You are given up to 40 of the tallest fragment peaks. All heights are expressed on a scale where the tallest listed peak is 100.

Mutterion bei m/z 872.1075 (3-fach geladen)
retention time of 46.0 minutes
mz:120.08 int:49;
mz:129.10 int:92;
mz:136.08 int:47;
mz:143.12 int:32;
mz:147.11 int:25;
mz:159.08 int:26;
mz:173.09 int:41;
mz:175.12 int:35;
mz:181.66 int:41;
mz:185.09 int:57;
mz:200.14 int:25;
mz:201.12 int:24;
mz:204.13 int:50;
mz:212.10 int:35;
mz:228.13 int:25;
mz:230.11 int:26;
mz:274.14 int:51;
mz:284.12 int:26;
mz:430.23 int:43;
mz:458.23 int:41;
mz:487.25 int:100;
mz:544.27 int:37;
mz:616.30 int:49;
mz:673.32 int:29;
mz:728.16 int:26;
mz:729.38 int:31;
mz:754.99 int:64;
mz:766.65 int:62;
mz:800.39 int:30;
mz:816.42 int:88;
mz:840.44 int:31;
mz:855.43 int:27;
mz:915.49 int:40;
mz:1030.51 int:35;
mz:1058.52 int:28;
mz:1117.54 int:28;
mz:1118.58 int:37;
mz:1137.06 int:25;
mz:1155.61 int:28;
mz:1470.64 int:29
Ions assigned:
| m/z | ion |
|---|---|
| 147.11 | y1 +K |
| 204.13 | y2 +G |
| 430.23 | y4 +PE |
| 487.25 | y5 +G |
| 616.30 | y6 +E |
| 729.38 | y7 +L |
| 816.42 | y8 +S |
| 915.49 | y9 +V |
| 1030.51 | y10 +D |
| 1117.54 | y11 +S |
| 230.11 | b2 +[Carbamidomethyl]-AT |
| 458.23 | b4 +ID |
| 129.10 | y1-H2O |
| 212.10 | b2-H2O |
| 284.12 | int(EGP) |
Call: [Carbamidomethyl]-ATIDVSGPKLDIETSDVSLEGPEGK
P(correct): 75%

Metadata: Taxon: Mus musculus. Sample details: material: keratinocytes; genotype: Cre-inducible TurboID-MAP3K1 transgenic. Proteolysis was carried out with trypsin. Setup: Orbitrap Eclipse, HCD.